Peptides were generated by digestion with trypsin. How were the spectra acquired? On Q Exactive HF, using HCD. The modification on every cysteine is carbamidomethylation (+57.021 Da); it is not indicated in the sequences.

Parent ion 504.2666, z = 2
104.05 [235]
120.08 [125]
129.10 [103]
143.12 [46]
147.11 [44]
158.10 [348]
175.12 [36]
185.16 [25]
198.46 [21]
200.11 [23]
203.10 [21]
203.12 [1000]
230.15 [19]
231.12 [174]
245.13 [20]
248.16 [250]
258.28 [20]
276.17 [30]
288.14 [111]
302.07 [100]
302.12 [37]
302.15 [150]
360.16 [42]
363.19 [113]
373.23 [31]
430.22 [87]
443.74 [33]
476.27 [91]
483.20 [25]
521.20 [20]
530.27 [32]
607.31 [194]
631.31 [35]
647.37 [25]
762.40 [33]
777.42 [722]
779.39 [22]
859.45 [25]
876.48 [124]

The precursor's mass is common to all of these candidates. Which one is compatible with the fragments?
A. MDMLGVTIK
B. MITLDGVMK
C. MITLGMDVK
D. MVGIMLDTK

Option D, MVGIMLDTK. b and y ions matched in the spectrum: 2 for A, 4 for B, 3 for C and 9 for D.

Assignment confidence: very high, 99%
Identified fragments:
147.11,y(1) +K
248.16,y(2) +T
363.19,y(3) +D
476.27,y(4) +L
607.31,y(5) +M
777.42,y(7) +GI
876.48,y(8) +V
231.12,b(2) +MV
288.14,b(3) +G
129.10,y(1)-H2O
230.15,y(2)-H2O
859.45,y(8)-NH3
203.12,a(2)
245.13,internal IM
302.15,internal GIM
360.16,internal MLD
104.05,imm M